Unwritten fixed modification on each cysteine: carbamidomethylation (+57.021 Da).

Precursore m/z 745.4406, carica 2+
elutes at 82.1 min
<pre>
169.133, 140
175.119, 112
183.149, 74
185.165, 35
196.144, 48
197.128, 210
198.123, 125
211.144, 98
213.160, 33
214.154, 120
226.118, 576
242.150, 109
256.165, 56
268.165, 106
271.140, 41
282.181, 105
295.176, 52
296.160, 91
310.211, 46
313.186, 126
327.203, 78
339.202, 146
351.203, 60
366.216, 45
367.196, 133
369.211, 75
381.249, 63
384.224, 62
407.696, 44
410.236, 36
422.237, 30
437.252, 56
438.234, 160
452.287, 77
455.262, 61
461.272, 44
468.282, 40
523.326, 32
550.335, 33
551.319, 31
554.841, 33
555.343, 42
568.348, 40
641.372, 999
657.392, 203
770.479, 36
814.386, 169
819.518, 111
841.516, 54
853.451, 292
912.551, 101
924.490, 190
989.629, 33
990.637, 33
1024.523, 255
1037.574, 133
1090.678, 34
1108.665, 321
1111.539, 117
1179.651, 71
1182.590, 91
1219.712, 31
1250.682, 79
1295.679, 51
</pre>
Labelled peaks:
* 461.272 = y(5)
* 554.841 = y(12)++
* 555.343 = y(12)++ iso1
* 657.392 = y(7)
* 770.479 = y(8)
* 841.516 = y(9)
* 912.551 = y(10)
* 1108.665 = y(12)
* 1219.712 = y(13)-NH3
ID: GVPQPVAALPVATAAK (0.90)
Chemical formula: C68H116N18O19; Theoretical neutral mass: 1488.8664 Da; Mass error: +0.2 ppm; Share of listed intensity explained: 12%; Backbone bonds with an ion: 6 of 15; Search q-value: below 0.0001; Taxon: Ruegeria pomeroyi; Measured neutral mass: 1488.867 Da; Order taken from the database: G1-Q4, P5-V6, P10-V11, A12-K16
Looks chimeric with: QLAAALAPDPGAAGLR, charge 2, m/z 746.41; its peaks: y(1) 175.119, b(2) 242.150, b(3) 313.186, b(4) 384.224, b(5) 455.262, b(6) 568.348, y(7) 641.372, y(9) 853.451, y(10) 924.490, y(11) 1037.574, y(13) 1179.651, y(14) 1250.682

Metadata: The study covers Alteromonas macleodii and Ruegeria pomeroyi DSS-3. Sample conditions: strain: DSS-3; material: cells; medium: acetate. Proteins were digested with trypsin. The mass spectrometer was Orbitrap Fusion.